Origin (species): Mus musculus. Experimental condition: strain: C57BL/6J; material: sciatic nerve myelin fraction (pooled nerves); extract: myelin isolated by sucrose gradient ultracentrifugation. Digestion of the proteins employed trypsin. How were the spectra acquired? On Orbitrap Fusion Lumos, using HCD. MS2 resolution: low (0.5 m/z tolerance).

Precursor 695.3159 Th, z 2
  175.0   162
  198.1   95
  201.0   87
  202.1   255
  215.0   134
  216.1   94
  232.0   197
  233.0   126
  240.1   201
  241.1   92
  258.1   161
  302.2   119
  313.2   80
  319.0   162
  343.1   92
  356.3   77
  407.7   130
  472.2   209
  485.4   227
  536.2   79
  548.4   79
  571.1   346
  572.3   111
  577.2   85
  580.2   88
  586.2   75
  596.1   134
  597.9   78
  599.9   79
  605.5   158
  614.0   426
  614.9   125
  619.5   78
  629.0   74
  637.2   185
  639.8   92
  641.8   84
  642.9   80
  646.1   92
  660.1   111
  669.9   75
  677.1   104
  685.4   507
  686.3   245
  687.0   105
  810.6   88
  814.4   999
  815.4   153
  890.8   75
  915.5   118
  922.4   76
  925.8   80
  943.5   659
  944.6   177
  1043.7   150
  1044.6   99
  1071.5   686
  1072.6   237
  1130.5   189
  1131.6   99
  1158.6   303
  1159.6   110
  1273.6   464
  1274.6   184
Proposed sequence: RQAEEAEEQSNV (99%)
Formula: C54H88N18O25
Precursor mass error: +0.3 ppm
Bond coverage: 8 of 11
Specificity: one end was not made by the enzyme
Identified fragments: b7 814.4 | b9 1071.5 | b8 943.5 | b6 685.4 | b5 614.0 | b10 1158.6 | b9 M+1 1072.6 | b4 485.4 | y2 232.0 | b8 M+1 944.6 | y3 319.0 | b7 M+1 815.4 | b5 M+1 614.9 | y3-NH3 302.2 | b10 M+1 1159.6 | b9++ 536.2 | b3 356.3 | a5 586.2